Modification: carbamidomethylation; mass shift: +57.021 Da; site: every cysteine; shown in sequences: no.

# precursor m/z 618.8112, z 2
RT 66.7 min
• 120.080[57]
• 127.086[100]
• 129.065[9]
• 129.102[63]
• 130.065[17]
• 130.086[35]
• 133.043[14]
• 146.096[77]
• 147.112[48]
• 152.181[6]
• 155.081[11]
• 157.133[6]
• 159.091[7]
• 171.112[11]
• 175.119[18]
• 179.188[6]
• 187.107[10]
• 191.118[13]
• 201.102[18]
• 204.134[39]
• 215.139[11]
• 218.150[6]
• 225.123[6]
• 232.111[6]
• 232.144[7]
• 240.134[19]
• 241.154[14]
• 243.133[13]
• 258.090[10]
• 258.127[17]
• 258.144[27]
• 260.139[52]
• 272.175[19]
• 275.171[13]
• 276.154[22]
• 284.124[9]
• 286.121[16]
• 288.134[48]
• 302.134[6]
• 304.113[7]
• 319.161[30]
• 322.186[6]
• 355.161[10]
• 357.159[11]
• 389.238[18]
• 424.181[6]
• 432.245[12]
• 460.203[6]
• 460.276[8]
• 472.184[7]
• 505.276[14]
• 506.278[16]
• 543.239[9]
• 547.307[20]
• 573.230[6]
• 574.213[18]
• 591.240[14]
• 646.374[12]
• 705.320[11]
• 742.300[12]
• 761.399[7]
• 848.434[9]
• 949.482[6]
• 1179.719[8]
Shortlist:
- (+26)-FNTSDVSAIEK (prob. 0.90)
Error: +3.6 ppm
Matched intensity: 52%
Backbone bonds with an ion: 9 of 10
Protein: Hexokinase-1 (HK1, P19367)
Protein positions: 334-344
Organism: Homo sapiens
Precursor neutral mass: 1235.608 Da
Order not fixed by the main ion series: F1-N2
Fragment annotation: a1 = 146.096 | y1-H2O = 129.102 | immonium F = 120.080 | a2 = 260.139 | b2 = 288.134 | y1 = 147.112 | y1-NH3 = 130.086 | y2-H2O = 258.144 | y2 = 276.154 | y5 = 547.307 | y3 = 389.238 | b5-NH3 = 574.213 | b5 = 591.240 | IE internal = 243.133 | y6 = 646.374 | IE-CO internal = 215.139 | VS internal = 187.107 | SDV-H2O internal = 284.124 | y8 = 848.434 | y4 = 460.276 | TSD internal = 304.113 | y7 = 761.399 | y9 = 949.482 | SDV internal = 302.134 | b5-H2O = 573.230 | IE-H2O internal = 225.123

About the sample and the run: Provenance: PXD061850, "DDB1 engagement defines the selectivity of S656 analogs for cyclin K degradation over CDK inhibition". The origin of the sample is Homo sapiens. Sample conditions: strain: OCI-AML5; material: cells. The digesting enzyme was trypsin. Instrument: Q Exactive HF; fragmentation: HCD.